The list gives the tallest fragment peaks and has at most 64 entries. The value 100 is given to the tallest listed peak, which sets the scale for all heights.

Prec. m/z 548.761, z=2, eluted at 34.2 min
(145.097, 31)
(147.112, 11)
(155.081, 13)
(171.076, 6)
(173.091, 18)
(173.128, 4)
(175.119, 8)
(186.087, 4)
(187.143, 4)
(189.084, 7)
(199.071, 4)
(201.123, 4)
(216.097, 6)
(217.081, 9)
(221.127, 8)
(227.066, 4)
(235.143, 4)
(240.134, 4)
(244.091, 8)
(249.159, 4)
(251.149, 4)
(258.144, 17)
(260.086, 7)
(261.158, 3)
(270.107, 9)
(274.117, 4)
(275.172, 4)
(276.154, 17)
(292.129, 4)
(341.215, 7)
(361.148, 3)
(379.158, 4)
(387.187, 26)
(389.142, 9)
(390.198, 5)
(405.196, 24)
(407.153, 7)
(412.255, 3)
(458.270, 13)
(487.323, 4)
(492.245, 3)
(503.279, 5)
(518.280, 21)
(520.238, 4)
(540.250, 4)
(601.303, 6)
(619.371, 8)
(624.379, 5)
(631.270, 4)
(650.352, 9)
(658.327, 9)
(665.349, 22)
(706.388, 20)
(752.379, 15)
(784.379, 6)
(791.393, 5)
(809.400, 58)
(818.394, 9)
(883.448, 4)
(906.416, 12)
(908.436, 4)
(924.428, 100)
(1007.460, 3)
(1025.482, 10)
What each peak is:
y1 +K	147.11
y2 +E	276.15
y3 +E	405.20
y4 +I	518.28
y5 +F	665.35
y6 +S	752.38
y7 +G	809.40
y8 +D	924.43
y9 +T	1025.48
b2 +AT	173.09
y2-H2O	258.14
y3-H2O	387.19
y7-H2O	791.39
y8-H2O	906.42
y9-H2O	1007.46
b2-H2O	155.08
b3-H2O	270.11
a2	145.10
p-NH3++	540.25
TD-H2O internal	199.07
TD internal	217.08
DGS internal	260.09
FI internal	261.16
GSF-H2O internal	274.12
GSF internal	292.13
FIE internal	390.20
DGSF internal	407.15
Peptide candidates: {"ATDGSFIEEK": 0.99}
Modifications: none; Chemical formula: C47H73N11O19; Explained intensity: 67%; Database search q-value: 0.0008; Precursor neutral mass: 1095.507 Da; Cleavage: one end was not made by the enzyme

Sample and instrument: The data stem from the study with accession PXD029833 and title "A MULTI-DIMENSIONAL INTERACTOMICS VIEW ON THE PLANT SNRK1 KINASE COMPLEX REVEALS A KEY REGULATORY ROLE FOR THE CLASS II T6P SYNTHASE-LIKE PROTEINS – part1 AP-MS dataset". Origin (species): Arabidopsis thaliana. The study maps the protein interaction landscape of the plant SnRK1 kinase complex in Arabidopsis. This part holds affinity purification–mass spectrometry runs of GSrhino-tagged SnRK1 subunits and interactors, expressed in cell cultures or seedlings, with some experiments using DSP cross-linking or digitonin. Proteolysis was carried out with trypsin.